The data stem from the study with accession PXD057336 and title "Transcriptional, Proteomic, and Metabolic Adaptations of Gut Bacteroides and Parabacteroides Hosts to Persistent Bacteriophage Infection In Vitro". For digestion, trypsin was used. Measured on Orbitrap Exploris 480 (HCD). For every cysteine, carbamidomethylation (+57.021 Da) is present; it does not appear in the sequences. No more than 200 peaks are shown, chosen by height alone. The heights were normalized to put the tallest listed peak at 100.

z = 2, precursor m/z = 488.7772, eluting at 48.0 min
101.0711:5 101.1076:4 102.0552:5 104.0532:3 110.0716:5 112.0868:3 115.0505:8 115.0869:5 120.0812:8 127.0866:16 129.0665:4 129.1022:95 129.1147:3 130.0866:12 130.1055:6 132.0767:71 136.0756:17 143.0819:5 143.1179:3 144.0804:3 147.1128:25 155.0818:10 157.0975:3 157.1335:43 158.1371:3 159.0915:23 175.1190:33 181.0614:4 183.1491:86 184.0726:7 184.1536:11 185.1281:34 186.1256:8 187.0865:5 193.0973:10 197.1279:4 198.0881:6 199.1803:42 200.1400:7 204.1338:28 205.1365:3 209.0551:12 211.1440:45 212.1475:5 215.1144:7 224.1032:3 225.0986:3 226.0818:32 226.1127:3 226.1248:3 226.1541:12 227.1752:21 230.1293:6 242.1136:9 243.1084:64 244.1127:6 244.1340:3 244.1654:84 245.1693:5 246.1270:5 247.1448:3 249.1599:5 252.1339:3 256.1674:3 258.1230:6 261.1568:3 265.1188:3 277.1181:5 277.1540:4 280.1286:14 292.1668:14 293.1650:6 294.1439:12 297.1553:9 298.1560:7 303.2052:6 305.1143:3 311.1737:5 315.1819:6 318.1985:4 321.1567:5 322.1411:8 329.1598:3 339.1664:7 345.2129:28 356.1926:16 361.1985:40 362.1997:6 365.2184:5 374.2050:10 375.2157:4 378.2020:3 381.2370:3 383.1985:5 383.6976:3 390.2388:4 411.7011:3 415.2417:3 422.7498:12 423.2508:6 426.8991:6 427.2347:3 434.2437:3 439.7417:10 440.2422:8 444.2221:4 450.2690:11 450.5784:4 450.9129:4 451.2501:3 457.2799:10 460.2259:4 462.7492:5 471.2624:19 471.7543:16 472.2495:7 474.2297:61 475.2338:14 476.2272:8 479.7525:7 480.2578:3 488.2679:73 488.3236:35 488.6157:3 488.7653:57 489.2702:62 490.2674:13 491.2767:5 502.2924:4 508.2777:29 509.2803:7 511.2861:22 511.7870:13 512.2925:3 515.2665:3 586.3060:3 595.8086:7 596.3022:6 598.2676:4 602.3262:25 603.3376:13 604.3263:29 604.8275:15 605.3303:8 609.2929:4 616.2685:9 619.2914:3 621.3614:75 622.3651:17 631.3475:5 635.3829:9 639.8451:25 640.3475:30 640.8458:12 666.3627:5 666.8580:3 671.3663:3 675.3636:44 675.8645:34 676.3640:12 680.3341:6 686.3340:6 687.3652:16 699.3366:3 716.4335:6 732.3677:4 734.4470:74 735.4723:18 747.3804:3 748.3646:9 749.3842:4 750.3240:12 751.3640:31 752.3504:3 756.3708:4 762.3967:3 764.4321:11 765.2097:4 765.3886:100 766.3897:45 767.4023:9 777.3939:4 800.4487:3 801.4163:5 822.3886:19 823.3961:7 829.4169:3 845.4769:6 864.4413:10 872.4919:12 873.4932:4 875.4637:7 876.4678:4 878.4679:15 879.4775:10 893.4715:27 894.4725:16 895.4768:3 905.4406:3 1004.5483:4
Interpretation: NQIIYTPK (99%)
Elemental formula: C45H73N11O13
Calculated mass: 975.5389 Da
Neutral mass: 975.540 Da
Order taken from the database: N1-Q2
Marked peaks: 147.11 y1; 244.17 y2; 345.21 y3; 508.28 y4; 621.36 y5; 734.45 y6; 243.11 b2; 356.19 b3; 129.10 y1-H2O; 130.09 y1-NH3; 226.15 y2-H2O; 490.27 y4-H2O; 246.13 y4-NH3^2+; 716.43 y6-H2O; 845.48 y7-NH3; 422.75 y7-H2O^2+; 225.10 b2-H2O; 226.08 b2-NH3; 339.17 b3-NH3; 215.11 a2; 378.20 int. IYT; 390.24 int. IIY; 101.07 imm. Q; 101.11 imm. K; 136.08 imm. Y; 130.11 y1-H2O iso1; 244.11 b2 iso1; 245.17 y2 iso1; 423.25 y7-H2O^2+ iso1; 509.28 y4 iso1; 622.37 y5 iso1
Likely also present: LAAWKEEGKFVGK, charge 3, m/z 488.28; its peaks: 185.13 b2; 204.13 y2; 256.17 b3; 303.21 y3; 450.27 y4; 635.38 y6; 764.43 y7; 893.47 y8